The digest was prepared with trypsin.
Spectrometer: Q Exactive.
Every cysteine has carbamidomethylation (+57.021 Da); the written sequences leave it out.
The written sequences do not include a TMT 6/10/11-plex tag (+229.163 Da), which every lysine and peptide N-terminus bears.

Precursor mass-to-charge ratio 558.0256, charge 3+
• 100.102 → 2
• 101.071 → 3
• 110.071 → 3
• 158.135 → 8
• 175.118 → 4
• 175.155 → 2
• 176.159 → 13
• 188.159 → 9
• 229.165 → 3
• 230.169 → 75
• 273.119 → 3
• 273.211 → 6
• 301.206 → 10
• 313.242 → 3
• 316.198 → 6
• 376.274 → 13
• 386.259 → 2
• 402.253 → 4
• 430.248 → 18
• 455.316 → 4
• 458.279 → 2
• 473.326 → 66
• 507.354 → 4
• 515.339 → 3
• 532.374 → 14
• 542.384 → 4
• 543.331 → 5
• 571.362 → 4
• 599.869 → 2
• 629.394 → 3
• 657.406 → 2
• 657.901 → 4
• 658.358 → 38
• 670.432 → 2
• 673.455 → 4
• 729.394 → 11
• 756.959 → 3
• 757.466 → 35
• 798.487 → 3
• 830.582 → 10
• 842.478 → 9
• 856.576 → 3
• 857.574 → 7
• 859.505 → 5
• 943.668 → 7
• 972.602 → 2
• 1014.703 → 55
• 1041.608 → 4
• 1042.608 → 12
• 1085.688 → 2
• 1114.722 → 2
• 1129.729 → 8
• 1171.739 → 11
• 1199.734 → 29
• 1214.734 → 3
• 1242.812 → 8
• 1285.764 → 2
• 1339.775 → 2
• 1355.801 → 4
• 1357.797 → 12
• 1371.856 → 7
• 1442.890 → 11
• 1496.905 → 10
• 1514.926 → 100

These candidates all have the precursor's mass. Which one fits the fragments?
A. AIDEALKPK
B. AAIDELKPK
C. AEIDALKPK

Chosen: C (AEIDALKPK).

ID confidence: confident
Fragment assignments: 376.274 is y1; 473.326 is y2; 830.582 is y3; 943.668 is y4; 1014.703 is y5; 1129.729 is y6; 1242.812 is y7; 1371.856 is y8; 301.206 is b1; 430.248 is b2; 543.331 is b3; 658.358 is b4; 729.394 is b5; 842.478 is b6; 1199.734 is b7; 455.316 is y2-H2O; 273.211 is a1; 402.253 is a2; 515.339 is a3; 1171.739 is a7; 542.384 is ALK internal; 657.406 is DALK internal; 230.169 is cleaved tag